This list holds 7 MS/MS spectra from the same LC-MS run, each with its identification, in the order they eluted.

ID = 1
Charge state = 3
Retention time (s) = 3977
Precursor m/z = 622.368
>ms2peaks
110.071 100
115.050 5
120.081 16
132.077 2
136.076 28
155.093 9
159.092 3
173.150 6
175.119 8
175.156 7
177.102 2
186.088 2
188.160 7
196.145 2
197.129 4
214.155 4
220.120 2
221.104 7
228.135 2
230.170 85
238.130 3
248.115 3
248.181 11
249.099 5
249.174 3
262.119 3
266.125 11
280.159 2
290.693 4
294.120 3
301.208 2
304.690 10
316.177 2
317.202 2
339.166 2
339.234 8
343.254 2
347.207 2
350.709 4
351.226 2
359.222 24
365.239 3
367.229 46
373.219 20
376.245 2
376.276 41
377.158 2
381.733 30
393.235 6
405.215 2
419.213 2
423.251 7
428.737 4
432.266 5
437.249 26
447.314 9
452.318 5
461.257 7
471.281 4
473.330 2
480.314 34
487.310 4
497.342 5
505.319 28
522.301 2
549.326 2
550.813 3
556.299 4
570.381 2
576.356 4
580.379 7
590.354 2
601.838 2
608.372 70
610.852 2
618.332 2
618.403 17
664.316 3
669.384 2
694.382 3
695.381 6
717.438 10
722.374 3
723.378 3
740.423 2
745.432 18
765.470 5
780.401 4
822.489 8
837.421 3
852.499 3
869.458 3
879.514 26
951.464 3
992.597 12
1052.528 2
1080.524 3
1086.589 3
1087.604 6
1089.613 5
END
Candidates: {"[TMT6plex]-HIQHQLGGFLEK[TMT6plex]": 0.99}
Mods: a TMT 6/10/11-plex tag on the N-terminus and a TMT 6/10/11-plex tag on K12; Formula: C80[13C]8H139N21[15N]2O21; Calculated monoisotopic mass: 1864.0725 Da; Share of listed intensity explained: 66%; Protein match: KAT8 regulatory NSL complex subunit 1 (KANSL1, Q7Z3B3); Protein positions: 316-327; Species: Homo sapiens
Labelled peaks: immonium H 110.07 | internal GG 115.05 | immonium F 120.08 | internal LGG 228.14 | cleaved tag 230.17 | internal QH-CO 238.13 | internal GGF 262.12 | internal QH 266.13 | b3++ 304.69 | a1 339.23 | b1 367.23 | b4++ 373.22 | y1 376.28 | b5-NH3++ 428.74 | b5++ 437.25 | a2 452.32 | b2 480.31 | y2-H2O 487.31 | y2 505.32 | b7++ 522.30 | b8++ 550.81 | a3 580.38 | b3 608.37 | y3 618.40 | a4 717.44 | b4 745.43 | y4 765.47 | y5 822.49 | y6 879.51 | y7 992.60

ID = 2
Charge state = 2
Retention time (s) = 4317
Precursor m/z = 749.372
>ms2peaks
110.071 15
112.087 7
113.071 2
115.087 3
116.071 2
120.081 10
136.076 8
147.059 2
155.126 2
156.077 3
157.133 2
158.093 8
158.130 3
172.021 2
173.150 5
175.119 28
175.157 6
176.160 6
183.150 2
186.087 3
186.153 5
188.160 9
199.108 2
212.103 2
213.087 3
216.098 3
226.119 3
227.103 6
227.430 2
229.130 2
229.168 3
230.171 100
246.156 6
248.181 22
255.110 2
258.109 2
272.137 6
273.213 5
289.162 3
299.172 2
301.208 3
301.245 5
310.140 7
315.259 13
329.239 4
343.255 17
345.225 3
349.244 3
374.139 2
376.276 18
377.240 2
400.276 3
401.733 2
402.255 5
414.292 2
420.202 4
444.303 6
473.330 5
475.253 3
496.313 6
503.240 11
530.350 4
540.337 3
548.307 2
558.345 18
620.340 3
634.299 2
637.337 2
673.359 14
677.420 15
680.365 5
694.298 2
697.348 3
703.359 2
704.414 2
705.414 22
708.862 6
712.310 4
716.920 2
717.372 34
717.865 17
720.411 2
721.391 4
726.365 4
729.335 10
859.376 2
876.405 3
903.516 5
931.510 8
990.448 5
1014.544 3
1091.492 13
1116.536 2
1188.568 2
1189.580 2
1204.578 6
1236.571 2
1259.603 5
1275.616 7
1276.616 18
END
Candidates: {"[TMT6plex]-LTNFPEM[Oxidation]MNR": 0.95}
Mods: a TMT 6/10/11-plex tag on the N-terminus and oxidation on M7; Formula: C61[13C]4H105N16[15N]O19S2; Calculated monoisotopic mass: 1496.7319 Da; Share of listed intensity explained: 51%; Protein match: COP9 signalosome complex subunit 2 (COPS2, P61201); Protein positions: 82-91; Species: Homo sapiens
Labelled peaks: immonium R-NH3 112.09 | immonium F 120.08 | y1-NH3 158.09 | y1 175.12 | cleaved tag 230.17 | y2-NH3 272.14 | y2 289.16 | a1 315.26 | b1 343.26 | internal PEM[Oxidation] 374.14 | y3 420.20 | b2 444.30 | y4-CH4SO 503.24 | a3 530.35 | b3-H2O 540.34 | b3 558.35 | a4 677.42 | b4 705.41 | precursor-CH4SO++ 717.37 | y6-CH4SO 729.34 | y7-CH4SO 876.41 | a6 903.52 | b6 931.51 | y8-CH4SO 990.45 | b7-CH4SO 1014.54 | y9-CH4SO 1091.49

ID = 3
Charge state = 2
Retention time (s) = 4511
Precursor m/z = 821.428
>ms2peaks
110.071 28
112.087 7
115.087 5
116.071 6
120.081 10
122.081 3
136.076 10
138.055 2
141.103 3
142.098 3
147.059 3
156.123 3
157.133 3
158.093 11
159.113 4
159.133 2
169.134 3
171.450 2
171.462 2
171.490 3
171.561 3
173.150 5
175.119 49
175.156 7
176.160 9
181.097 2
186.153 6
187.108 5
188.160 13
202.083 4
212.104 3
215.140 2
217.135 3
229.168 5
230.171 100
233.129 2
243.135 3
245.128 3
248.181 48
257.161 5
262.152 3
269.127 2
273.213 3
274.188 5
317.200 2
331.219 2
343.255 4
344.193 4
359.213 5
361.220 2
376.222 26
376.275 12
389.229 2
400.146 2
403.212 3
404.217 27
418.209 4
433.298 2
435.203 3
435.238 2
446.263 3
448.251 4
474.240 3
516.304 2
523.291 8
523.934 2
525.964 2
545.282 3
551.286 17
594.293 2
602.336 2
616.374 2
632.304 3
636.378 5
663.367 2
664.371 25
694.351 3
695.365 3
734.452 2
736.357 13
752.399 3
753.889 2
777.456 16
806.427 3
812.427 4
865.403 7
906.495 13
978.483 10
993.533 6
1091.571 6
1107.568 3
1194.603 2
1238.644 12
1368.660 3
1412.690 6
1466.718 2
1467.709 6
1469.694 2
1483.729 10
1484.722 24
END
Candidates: {"[+229.1629]-C[+71.0371]FLLESNSSSVR": 0.90}
Protein match: E3 ubiquitin-protein ligase UBR4 (UBR4, Q5T4S7); Protein positions: 3414-3425; Species: Homo sapiens
Labelled peaks: immonium R-NH3 112.09 | immonium F 120.08 | y1-NH3 158.09 | internal SV-CO 159.11 | y1 175.12 | internal SV 187.11 | internal SN 202.08 | internal LE-CO 215.14 | cleaved tag 230.17 | internal LE 243.14 | y2-NH3 257.16 | y2 274.19 | y3-NH3 344.19 | y3 361.22 | a1 376.22 | b1 404.22 | y4 448.25 | a2 523.29 | b2 551.29 | y6-NH3 632.30 | a3 636.38 | b3 664.37 | y7 736.36 | b4 777.46 | precursor-H2O++ 812.43 | y8 865.40 | b5 906.50 | y9 978.48 | b6 993.53 | y10 1091.57 | b7 1107.57 | b8 1194.60 | y11 1238.64 | b10 1368.66

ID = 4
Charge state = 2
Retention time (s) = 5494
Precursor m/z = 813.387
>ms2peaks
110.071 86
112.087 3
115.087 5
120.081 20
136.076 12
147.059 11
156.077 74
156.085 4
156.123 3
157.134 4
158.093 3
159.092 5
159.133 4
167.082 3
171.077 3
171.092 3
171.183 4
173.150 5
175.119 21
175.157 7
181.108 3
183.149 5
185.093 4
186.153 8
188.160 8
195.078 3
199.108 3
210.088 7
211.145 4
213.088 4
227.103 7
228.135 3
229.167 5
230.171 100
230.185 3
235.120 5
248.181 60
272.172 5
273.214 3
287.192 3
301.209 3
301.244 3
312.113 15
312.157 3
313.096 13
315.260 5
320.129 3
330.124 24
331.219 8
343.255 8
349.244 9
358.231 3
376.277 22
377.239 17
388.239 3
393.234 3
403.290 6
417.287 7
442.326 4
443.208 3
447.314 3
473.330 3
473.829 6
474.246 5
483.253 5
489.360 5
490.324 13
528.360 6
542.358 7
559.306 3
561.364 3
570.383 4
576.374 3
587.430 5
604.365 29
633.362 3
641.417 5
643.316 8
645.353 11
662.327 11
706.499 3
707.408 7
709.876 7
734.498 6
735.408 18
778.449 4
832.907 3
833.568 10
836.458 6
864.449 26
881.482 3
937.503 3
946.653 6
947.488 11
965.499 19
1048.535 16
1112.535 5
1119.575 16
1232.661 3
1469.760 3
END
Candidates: {"[+229.1629]-FLNMETM[+15.9949]ALC[+71.0371]H": 0.90}
Protein match: Calcineurin B homologous protein 3 (TESC, Q96BS2); Protein positions: 204-214; Species: Homo sapiens
Labelled peaks: immonium H 110.07 | immonium F 120.08 | y1 156.08 | cleaved tag 230.17 | y2-H2O 312.11 | internal TM[+15.9949]A 320.13 | y2 330.12 | a1 349.24 | b1 377.24 | y3 443.21 | b2 490.32 | a3 576.37 | b3 604.37 | a4 707.41 | b4 735.41 | a5 836.46 | b5 864.45 | a6 937.50 | b6-H2O 947.49 | b6 965.50 | b7-CH4SO 1048.54 | b7 1112.54 | b8-CH4SO 1119.58 | b9-CH4SO 1232.66

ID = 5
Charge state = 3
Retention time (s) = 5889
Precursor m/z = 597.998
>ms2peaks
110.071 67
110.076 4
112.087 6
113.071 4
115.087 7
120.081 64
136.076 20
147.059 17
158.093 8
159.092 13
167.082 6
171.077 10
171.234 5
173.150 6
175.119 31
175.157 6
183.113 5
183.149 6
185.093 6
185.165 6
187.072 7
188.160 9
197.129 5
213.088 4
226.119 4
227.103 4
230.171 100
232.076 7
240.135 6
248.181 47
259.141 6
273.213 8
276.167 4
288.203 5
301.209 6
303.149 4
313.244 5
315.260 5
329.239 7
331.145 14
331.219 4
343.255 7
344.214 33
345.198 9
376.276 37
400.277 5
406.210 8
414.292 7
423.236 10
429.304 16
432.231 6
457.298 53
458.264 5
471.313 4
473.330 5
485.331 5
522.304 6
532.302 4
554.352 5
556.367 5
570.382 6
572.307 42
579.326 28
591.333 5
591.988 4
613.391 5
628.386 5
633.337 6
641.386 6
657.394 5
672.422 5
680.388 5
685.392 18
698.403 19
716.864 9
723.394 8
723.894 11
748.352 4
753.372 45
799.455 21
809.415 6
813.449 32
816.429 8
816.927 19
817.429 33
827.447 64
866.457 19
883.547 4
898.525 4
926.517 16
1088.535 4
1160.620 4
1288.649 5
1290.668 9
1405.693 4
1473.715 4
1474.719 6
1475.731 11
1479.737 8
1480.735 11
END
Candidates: {"[+229.1629]-NLPSGEVLC[+71.0371]GVFTR": 0.90}
Protein match: Probable ATP-dependent RNA helicase DDX60 (DDX60, Q8IY21); Protein positions: 835-848; Species: Homo sapiens
Labelled peaks: immonium R-NH3 112.09 | immonium F 120.08 | y1-NH3 158.09 | y1 175.12 | cleaved tag 230.17 | y2-NH3 259.14 | y2 276.17 | internal C[+71.0371]GV 331.15 | b1 344.21 | y3-NH3 406.21 | y3 423.24 | a2 429.30 | b2 457.30 | y4 522.30 | b3 554.35 | y5 579.33 | precursor-H2O+++ 591.99 | a4 613.39 | b4 641.39 | b5-H2O 680.39 | b5 698.40 | y6 753.37 | a6 799.46 | b6 827.45 | y7 866.46 | a7 898.53 | b7 926.52

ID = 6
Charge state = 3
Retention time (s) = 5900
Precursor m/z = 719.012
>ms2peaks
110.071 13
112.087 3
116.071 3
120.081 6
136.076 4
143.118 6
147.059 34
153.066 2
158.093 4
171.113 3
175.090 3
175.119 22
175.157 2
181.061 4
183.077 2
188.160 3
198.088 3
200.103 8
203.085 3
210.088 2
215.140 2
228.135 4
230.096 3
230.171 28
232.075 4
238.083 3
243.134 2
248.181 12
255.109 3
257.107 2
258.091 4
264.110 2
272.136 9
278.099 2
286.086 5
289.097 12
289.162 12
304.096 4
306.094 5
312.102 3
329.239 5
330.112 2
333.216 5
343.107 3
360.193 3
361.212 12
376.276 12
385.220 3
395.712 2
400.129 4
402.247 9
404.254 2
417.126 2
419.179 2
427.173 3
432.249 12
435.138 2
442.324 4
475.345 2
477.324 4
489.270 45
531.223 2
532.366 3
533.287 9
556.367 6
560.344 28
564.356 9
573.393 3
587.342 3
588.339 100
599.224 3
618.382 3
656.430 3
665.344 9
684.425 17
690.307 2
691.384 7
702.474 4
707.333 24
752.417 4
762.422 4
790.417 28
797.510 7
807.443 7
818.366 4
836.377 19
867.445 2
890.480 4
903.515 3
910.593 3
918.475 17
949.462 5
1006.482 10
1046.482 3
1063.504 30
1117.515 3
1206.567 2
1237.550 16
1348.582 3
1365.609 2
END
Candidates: {"[+229.1629]-MAGVMAQC[+71.0371]GGLEC[+71.0371]MLNR": 0.90}
Protein match: E3 ubiquitin-protein ligase UBR4 (UBR4, Q5T4S7); Protein positions: 4475-4491; Species: Homo sapiens
Labelled peaks: immonium R-NH3 112.09 | internal GL-CO 143.12 | y1-NH3 158.09 | internal GL 171.11 | internal MA-CO 175.09 | y1 175.12 | internal AQ 200.10 | internal MA 203.09 | internal LE-CO 215.14 | internal LN 228.14 | cleaved tag 230.17 | internal C[+71.0371]G 232.08 | internal LE 243.13 | y2-NH3 272.14 | internal C[+71.0371]M-CO 278.10 | internal EC[+71.0371]-H2O 286.09 | internal C[+71.0371]GG 289.10 | y2 289.16 | internal EC[+71.0371] 304.10 | internal C[+71.0371]M 306.09 | a1 333.22 | b1 361.21 | y3-NH3 385.22 | y3 402.25 | a2 404.25 | internal EC[+71.0371]M-H2O 417.13 | internal C[+71.0371]ML 419.18 | b2 432.25 | internal EC[+71.0371]M 435.14 | b3 489.27 | y4 533.29 | a4 560.34 | b4 588.34 | y5-NH3 690.31 | y5 707.33 | a6 762.42 | b6 790.42 | y6-H2O 818.37 | y6 836.38 | a7 890.48 | b7 918.48 | y7 949.46 | y8 1006.48 | y9-NH3 1046.48 | y9 1063.50 | b10 1206.57 | y10 1237.55 | y11-NH3 1348.58 | y11 1365.61
Probable second peptide in the scan: [TMT6plex]-VINQILTEM[Oxidation]DGMSTK[TMT6plex] (3+), giving y1 376.28 | b2 442.32 | y2 477.32 | b3 556.37 | y3 564.36 | b4 684.43 | y5 752.42 | b5 797.51 | y6 867.45 | b6 910.59

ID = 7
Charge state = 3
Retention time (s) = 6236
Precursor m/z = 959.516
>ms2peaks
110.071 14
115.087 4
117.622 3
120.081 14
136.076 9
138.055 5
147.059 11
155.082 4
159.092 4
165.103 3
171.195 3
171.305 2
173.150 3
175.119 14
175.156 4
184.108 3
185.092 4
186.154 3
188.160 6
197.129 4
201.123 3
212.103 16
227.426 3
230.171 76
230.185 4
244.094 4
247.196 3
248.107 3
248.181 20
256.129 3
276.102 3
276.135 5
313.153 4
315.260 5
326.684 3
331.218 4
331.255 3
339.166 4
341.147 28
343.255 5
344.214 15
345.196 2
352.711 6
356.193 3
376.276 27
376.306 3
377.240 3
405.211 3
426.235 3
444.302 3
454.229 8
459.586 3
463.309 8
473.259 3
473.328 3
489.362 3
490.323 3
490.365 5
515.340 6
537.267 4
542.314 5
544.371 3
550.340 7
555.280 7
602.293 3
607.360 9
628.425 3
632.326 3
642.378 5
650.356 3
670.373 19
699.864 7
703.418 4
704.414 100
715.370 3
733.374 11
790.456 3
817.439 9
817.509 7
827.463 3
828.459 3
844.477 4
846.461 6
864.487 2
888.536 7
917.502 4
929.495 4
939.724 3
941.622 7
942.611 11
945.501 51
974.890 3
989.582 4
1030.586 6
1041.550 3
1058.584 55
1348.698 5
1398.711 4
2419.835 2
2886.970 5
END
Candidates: {"[+229.1629]-NPTQFQLPNELTC[+71.0371]TTALPGSSK[+229.1629]": 0.90}
Protein match: PHD finger protein 12 (PHF12, Q96QT6); Protein positions: 221-242; Species: Homo sapiens
Labelled peaks: immonium F 120.08 | internal PG 155.08 | internal PN-CO 184.11 | internal PN 212.10 | cleaved tag 230.17 | internal NE 244.09 | internal TC[+71.0371]-CO 248.11 | internal TC[+71.0371] 276.10 | internal QF 276.14 | internal PNE 341.15 | b1 344.21 | y5++ 352.71 | y1 376.28 | internal LPNE 454.23 | y2 463.31 | b3 542.31 | y3 550.34 | internal PNELT 555.28 | internal PTQFQ 602.29 | y4 607.36 | a4 642.38 | b4 670.37 | y5 704.41 | b5 817.44 | y7 888.54 | a6 917.50 | b6 945.50 | y8 989.58 | a7 1030.59 | b7-NH3 1041.55 | b7 1058.58 | y11-NH3 1348.70 | b10 1398.71

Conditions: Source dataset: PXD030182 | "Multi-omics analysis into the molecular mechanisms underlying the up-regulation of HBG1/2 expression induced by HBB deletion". The specimen is from Homo sapiens. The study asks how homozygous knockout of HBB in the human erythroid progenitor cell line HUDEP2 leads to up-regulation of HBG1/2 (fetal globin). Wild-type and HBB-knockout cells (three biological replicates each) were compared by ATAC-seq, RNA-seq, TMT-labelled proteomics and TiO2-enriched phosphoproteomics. FASP trypsin digestion, 6-plex TMT labelling, HPLC peptide fractionation, TiO2 phosphopeptide enrichment; nano-LC (EASY-nLC 1000) C18 gradient with formic acid/acetonitrile, Orbitrap Exploris 480, DDA top-15 HCD. Conditions of this sample: strain: HUDEP2; material: cells; mixed conditions: wild type and HBB knockout. Digestion protease: trypsin. The peptide ions were fragmented by HCD.